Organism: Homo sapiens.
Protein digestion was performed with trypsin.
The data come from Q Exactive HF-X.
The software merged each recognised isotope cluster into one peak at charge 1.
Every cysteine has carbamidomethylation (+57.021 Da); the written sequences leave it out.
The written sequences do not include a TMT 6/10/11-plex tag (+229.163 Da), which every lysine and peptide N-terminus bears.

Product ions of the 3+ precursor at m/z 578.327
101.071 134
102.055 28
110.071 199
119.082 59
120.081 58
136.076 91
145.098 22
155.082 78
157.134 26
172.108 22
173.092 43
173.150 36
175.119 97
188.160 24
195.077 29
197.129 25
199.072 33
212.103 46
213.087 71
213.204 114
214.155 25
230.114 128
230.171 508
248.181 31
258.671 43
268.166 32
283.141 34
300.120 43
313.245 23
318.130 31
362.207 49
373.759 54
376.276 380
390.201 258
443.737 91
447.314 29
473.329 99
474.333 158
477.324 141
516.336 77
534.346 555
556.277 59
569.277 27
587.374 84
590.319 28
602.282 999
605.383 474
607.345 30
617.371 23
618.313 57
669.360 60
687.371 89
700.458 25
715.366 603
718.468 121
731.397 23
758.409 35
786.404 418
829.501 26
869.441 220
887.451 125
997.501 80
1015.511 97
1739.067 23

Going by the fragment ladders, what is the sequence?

At charge 3+, a precursor m/z of 578.327 gives a neutral mass of 1731.959 Da.

y ladder from the C-terminus, baseline water + proton = 19.018:
y1 376.276: +357.258 = K(+229.16)
y2 477.324: +101.048 = T
y3 534.346: +57.022 = G
y4 605.383: +71.037 = A
y5 718.468: +113.085 = L/I
From: last y ion; to: whole peptide (MH+); difference: 1014.50 = a gap, left open

b ladder (N-terminus first), start = proton (1.007):
b1 390.201: +389.194 = C(+57.02) with the terminal +229.16
b3 602.282: +212.081 = a gap (could be D + P, in either order)
b4 715.366: +113.084 = L/I
b5 786.404: +71.038 = A
b6 887.451: +101.047 = T
b7 1015.511: +128.060 = Q

Sequence with mass gaps: C[gap 212.081]LATQLAGTK. L is written for L/I.

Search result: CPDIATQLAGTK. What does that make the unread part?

The gap of 212.081 is PD, calculated 212.080.
The peptide's calculated mass is 1731.960 Da.

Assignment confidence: 99%
Ions assigned: {"101.071": "Q immonium", "145.098": "int. AT-CO", "155.082": "int. AT-H2O", "173.092": "int. AT", "212.103": "int. TQ-H2O", "213.087": "int. PD", "230.114": "int. TQ", "230.171": "cleaved tag", "258.671": "y3-H2O^2+", "362.207": "a1", "376.276": "y1", "390.201": "b1", "477.324": "y2", "516.336": "y3-H2O", "534.346": "y3", "587.374": "y4-H2O", "602.282": "b3", "605.383": "y4", "687.371": "a4", "700.458": "y5-H2O", "715.366": "b4", "718.468": "y5", "758.409": "a5", "786.404": "b5", "829.501": "y6-NH3", "869.441": "b6-H2O", "887.451": "b6", "997.501": "b7-H2O", "1015.511": "b7"}